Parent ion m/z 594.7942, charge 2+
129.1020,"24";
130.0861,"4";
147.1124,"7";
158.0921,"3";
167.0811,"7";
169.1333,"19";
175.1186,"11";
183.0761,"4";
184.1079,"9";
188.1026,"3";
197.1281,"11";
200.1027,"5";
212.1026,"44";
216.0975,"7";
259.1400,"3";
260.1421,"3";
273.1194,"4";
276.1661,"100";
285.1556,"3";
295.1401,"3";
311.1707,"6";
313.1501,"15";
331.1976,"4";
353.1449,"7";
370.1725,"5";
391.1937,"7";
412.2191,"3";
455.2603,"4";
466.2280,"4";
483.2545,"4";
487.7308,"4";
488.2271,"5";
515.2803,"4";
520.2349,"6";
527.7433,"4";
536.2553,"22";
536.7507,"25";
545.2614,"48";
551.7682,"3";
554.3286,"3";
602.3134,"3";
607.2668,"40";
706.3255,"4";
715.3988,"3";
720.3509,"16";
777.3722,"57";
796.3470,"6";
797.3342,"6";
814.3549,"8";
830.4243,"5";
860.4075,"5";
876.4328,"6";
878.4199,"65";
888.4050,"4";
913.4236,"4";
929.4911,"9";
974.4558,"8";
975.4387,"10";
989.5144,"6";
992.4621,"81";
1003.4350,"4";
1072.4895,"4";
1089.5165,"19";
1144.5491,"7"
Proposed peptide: VPNTGLSEDTR (secure)
Modified residues: none | Chemical formula: C48H81N15O20 | Calculated monoisotopic mass: 1187.5782 Da | Precursor mass error: -3.7 ppm | Explained intensity: 80% | Backbone bonds with an ion: 10 of 10 | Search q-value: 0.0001 | Measured neutral mass: 1187.574 Da | Residues whose order the peaks leave open: none
Fragment ions: 158.0921 (y_1-NH3), 169.1333 (a_2), 175.1186 (y_1), 184.1079 (PN-CO internal), 188.1026 (NT-CO internal), 197.1281 (b_2), 212.1026 (PN internal), 216.0975 (NT internal), 259.1400 (y_2-NH3), 273.1194 (NTG internal), 276.1661 (y_2), 295.1401 (PNT-H2O internal), 311.1707 (b_3), 313.1501 (PNT internal), 370.1725 (PNTG internal), 391.1937 (y_3), 412.2191 (b_4), 483.2545 (PNTGL internal), 487.7308 (y_9-H2O++), 520.2349 (y_4), 536.2553 (y_10-H2O++), 536.7507 (y_10-NH3++), 545.2614 (y_10++), 607.2668 (y_5), 720.3509 (y_6), 777.3722 (y_7), 860.4075 (y_8-H2O), 878.4199 (y_8), 913.4236 (b_9), 974.4558 (y_9-H2O), 975.4387 (y_9-NH3), 992.4621 (y_9), 1072.4895 (y_10-NH3), 1089.5165 (y_10)

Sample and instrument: Species sampled: Marchantia polymorpha. Enzyme used for proteolysis: trypsin. Spectra were recorded on Orbitrap Exploris 480 using HCD fragmentation.